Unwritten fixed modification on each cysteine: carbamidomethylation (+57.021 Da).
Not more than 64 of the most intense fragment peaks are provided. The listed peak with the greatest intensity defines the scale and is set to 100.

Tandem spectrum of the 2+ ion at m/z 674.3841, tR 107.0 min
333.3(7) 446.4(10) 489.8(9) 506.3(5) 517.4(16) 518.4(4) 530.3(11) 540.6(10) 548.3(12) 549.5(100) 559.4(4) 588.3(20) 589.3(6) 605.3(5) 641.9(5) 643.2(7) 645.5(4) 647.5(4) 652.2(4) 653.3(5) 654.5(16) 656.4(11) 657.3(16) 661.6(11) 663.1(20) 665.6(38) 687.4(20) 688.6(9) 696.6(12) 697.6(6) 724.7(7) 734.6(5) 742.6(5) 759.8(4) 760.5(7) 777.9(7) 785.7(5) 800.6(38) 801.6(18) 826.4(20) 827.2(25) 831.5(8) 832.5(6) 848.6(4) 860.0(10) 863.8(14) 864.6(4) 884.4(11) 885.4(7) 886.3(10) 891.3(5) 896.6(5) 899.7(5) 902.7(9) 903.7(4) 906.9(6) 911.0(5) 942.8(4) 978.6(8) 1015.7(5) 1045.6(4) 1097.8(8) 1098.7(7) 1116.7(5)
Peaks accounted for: 333.3 -> y3; 446.4 -> y4; 517.4 -> y5; 588.3 -> y6; 687.4 -> y7; 800.6 -> y8; 899.7 -> y9; 1097.8 -> y11; 549.5 -> y11++; 548.3 -> b5; 661.6 -> b6; 760.5 -> b7; 831.5 -> b8; 902.7 -> b9; 1015.7 -> b10; 1116.7 -> b11; 540.6 -> y11-H2O++; 530.3 -> b5-H2O; 742.6 -> b7-H2O; 665.6 -> prec-H2O++; 518.4 -> y5 13C; 589.3 -> y6 13C; 688.6 -> y7 13C; 801.6 -> y8 13C; 903.7 -> b9 13C
Best hit: YSPTVIVAAITGR
Est. probability: 99%
Mods: none
Formula: C61H102N16O18
Calculated mass: 1346.7558 Da
Share of listed intensity explained: 55%
Backbone bonds with an ion: 9 of 12
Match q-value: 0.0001
Protein's organism: Staphylococcus aureus
Order not shown by the fragments: Y1-S2, P3-T4, G12-R13

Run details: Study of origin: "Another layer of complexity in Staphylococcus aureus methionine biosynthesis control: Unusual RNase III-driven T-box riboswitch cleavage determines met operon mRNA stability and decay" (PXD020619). The sample was prepared from Staphylococcus aureus subsp. aureus str. Newman. Proteolytic enzyme: trypsin. Fragmentation = CID. Expect fragment mass errors of up to 0.5 m/z.